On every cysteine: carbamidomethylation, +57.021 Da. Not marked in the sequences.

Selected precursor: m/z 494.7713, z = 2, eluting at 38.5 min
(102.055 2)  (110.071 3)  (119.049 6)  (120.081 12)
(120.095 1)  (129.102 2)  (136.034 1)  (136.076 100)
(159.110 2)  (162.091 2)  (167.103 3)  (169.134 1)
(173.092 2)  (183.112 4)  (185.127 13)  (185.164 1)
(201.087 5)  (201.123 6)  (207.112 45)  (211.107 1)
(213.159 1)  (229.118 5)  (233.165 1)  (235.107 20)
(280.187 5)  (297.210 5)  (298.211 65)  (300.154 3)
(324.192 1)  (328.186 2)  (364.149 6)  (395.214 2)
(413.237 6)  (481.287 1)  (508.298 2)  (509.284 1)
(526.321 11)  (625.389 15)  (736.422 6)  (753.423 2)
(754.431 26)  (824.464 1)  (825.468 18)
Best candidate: YAEVLDLR[Label:13C(6)15N(4)] (99%)
Modifications: a heavy SILAC label on R8 | Formula: C38[13C]6H71N7[15N]4O14 | Theoretical neutral mass: 987.5265 Da | Intensity explained: 86% | Organism: Homo sapiens | Residues the ladder does not order: none
Ions assigned: 102.055 [immonium E], 136.076 [immonium Y], 173.092 [AE-CO internal], 185.127 [y1], 185.164 [VL-CO internal], 201.087 [AE internal], 201.123 [EV-CO internal], 207.112 [a2], 211.107 [EV-H2O internal], 213.159 [VL internal], 229.118 [EV internal], 235.107 [b2], 298.211 [y2], 300.154 [AEV internal], 328.186 [VLD internal], 364.149 [b3], 413.237 [y3], 526.321 [y4], 625.389 [y5], 736.422 [y6-H2O], 754.431 [y6], 825.468 [y7]

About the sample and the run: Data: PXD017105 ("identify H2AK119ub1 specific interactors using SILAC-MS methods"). organism=Homo sapiens. Sample details: strain: HEK293T; material: nuclear extract pull-down; extract: mononucleosome pull-down, in-gel digest; bait: H2AK119ub1 mononucleosome and unmodified H2A mononucleosome mixed. Proteins were cut into peptides with trypsin. Measured on Q Exactive (HCD).